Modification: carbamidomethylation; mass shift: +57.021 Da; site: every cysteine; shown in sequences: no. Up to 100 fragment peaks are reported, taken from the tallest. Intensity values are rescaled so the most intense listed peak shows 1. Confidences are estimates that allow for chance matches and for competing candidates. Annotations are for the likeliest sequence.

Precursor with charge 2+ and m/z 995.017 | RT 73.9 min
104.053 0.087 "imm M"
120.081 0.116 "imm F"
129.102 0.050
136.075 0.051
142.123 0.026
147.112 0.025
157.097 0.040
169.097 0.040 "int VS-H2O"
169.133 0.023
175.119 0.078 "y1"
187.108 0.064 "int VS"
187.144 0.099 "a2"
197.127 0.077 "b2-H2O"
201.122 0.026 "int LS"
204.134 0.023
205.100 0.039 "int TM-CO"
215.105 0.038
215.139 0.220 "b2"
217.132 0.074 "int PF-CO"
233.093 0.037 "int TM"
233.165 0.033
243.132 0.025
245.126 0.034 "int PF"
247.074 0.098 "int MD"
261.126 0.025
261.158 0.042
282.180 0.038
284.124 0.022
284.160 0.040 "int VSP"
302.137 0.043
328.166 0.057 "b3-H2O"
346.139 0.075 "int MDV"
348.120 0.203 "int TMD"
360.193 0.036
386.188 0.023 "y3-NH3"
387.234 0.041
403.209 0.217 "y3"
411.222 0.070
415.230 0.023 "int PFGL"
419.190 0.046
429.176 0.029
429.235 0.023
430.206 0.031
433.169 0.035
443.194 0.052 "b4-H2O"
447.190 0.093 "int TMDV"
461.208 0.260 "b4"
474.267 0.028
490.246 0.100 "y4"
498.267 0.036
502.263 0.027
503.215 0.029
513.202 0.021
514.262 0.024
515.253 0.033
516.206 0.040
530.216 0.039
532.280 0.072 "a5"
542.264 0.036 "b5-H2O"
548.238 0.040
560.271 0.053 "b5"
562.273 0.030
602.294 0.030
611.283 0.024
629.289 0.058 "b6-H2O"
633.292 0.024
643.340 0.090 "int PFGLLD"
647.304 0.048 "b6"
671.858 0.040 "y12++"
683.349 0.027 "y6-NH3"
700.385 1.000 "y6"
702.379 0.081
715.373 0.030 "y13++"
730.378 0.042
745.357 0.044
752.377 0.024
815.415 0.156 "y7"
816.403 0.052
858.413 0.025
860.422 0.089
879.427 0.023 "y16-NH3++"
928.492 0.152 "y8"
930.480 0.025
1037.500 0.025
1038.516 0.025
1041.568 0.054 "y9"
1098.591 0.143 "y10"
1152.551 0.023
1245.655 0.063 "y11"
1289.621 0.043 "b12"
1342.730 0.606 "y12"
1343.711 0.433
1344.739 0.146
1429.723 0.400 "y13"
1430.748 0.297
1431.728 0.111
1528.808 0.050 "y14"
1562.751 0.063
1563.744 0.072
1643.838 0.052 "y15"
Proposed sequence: LTMDVSPFGLLDPLSPMR
Confidence: 99%
Calculated monoisotopic mass: 1988.0111 Da | Backbone bonds with an ion: 14 of 17 | Organism: Arabidopsis thaliana | Measured neutral mass: 1988.019 Da | Order taken from the database: L1-T2, P13-L14, P16-M17

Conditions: The sample derives from Arabidopsis thaliana. Sample conditions: strain: Col-0; material: seedling nuclei; time: 15-day-old seedlings; medium: MS medium with 1% sucrose; extract: nuclear protein extract. Cleavage enzyme: trypsin. Measurements were performed with Q Exactive Plus as the instrument.